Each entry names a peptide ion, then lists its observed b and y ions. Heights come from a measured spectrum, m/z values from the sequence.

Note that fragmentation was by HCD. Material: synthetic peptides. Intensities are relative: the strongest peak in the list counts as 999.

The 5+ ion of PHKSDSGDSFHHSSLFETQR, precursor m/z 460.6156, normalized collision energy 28
175.119	210	y1
202.616	20	y3(2+)
235.119	250	b2
283.140	50	b5(2+)
303.178	230	y2
340.672	70	y5(2+)
363.214	20	b3
404.225	999	y3
412.680	60	b8(2+)
444.862	130	b12(3+)
456.196	20	b9(2+)
473.873	160	b13(3+)
502.883	509	b14(3+)
533.268	909	y4
540.578	90	b15(3+)
565.273	30	b5
598.260	160	b11(2+)
666.789	110	b12(2+)
680.336	200	y5
709.326	30	b7
710.305	70	b13(2+)
753.821	340	b14(2+)
810.363	200	b15(2+)
824.353	30	b8

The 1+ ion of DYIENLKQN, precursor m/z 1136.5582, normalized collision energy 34
261.119	290	y2
279.098	999	b2
389.214	749	y3
392.182	609	b3
502.298	170	y4
521.224	330	b4
616.341	80	y5
635.267	230	b5
745.384	30	y6
748.351	200	b6
1004.505	40	b8

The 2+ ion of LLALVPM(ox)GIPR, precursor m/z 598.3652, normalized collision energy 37
175.119	63	y1
227.175	840	b2
272.172	143	y2
298.213	999	b3
343.686	365	y6(2+)
411.297	95	b4
442.277	95	y4
589.313	63	y5
686.365	904	y6
785.434	206	y7
898.518	127	y8
969.555	190	y9

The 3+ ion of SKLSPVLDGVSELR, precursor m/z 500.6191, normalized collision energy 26
175.119	40	y1
216.134	50	b2
252.642	40	y4(2+)
257.155	60	b5(2+)
288.203	140	y2
302.177	30	y5(2+)
306.689	30	b6(2+)
329.218	40	b3
363.231	40	b7(2+)
388.201	20	y7(2+)
416.250	150	b4
417.246	120	y3
420.745	20	b8(2+)
444.743	30	y8(2+)
449.256	30	b9(2+)
504.278	999	y4
513.303	110	b5
542.803	40	y10(2+)
586.320	10	y11(2+)
603.346	130	y5
612.372	609	b6
660.367	420	y6
725.456	110	b7
775.394	569	y7
840.483	60	b8
888.479	150	y8
897.504	200	b9
996.572	20	b10

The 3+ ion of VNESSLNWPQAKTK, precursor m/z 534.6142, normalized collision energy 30
147.113	60	y1
214.119	280	b2
248.160	140	y2
336.706	190	y6(2+)
343.161	50	b3
376.255	70	y3
429.745	30	y7(2+)
447.293	100	y4
486.767	60	y8(2+)
543.309	60	y9(2+)
575.351	60	y5
586.825	170	y10(2+)
630.341	310	y11(2+)
672.404	999	y6
677.841	10	b12(2+)
694.862	390	y12(2+)
744.352	90	b7
751.884	490	y13(2+)
858.483	200	y7
972.526	200	y8
1085.610	40	y9
1172.642	40	y10
1259.674	50	y11

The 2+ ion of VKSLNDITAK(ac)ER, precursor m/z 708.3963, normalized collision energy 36
175.119	150	y1
228.171	180	b2
304.162	30	y2
315.203	110	b3
428.287	20	b4
474.267	50	y3
545.304	100	y4
646.352	360	y5
658.862	150	y11(2+)
759.436	380	y6
874.463	270	y7
988.506	480	y8
1101.590	290	y9
1188.622	999	y10